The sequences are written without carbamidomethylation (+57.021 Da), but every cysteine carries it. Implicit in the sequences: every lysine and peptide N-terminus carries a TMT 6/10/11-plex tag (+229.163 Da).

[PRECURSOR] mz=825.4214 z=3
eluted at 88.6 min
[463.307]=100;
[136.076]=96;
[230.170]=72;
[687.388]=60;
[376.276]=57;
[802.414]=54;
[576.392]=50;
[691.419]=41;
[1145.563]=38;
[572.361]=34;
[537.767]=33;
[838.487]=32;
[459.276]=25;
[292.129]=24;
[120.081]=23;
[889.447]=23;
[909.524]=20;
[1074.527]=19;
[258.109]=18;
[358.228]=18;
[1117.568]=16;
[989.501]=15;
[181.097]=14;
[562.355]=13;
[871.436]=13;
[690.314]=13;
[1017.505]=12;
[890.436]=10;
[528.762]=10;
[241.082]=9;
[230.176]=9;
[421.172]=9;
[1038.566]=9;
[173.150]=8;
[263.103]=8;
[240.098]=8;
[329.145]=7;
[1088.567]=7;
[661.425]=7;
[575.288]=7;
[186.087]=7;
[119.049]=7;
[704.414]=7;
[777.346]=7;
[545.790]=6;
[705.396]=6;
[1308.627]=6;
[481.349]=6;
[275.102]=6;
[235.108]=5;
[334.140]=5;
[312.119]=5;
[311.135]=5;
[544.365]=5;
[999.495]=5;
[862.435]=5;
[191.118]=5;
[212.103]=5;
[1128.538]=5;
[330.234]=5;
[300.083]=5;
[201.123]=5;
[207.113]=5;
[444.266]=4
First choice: QTIDN(deam)SQGAYQEAFDISK (confident, 99%)
PTMs: deamidation on N5 | Elemental formula: C102[13C]8H170N24[15N]2O38 | Backbone bonds with an ion: 17 of 17 | Protein: 14-3-3 protein theta (YWHAQ, P27348) | Residues: 140-157 | Residues the ladder does not order: none
Peak annotations: 120.081 immonium F; 136.076 immonium Y; 186.087 int(QG); 201.123 int(IS); 207.113 int(AY-CO); 230.170 tag ion; 235.108 int(AY); 240.098 int(QE-H2O); 258.109 int(QE); 263.103 int(FD); 292.129 int(YQ); 311.135 int(QEA-H2O); 329.145 int(QEA); 330.234 a1; 334.140 int(AFD); 358.228 b1; 376.276 y1; 421.172 int(YQE); 459.276 b2; 463.307 y2; 544.365 a3; 572.361 b3; 576.392 y3; 687.388 b4; 691.419 y4; 802.414 b5; 838.487 y5; 871.436 b6-H2O; 889.447 b6; 909.524 y6; 999.495 b7-H2O; 1017.505 b7; 1038.566 y7; 1074.527 b8; 1117.568 a9; 1128.538 b9-NH3; 1145.563 b9; 1308.627 b10

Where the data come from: Sampled organism(s): Homo sapiens. The sample: run type: fraction series; material: cells; fraction: 3. Digestion protease: trypsin. Which instrument and fragmentation? Q Exactive HF and HCD.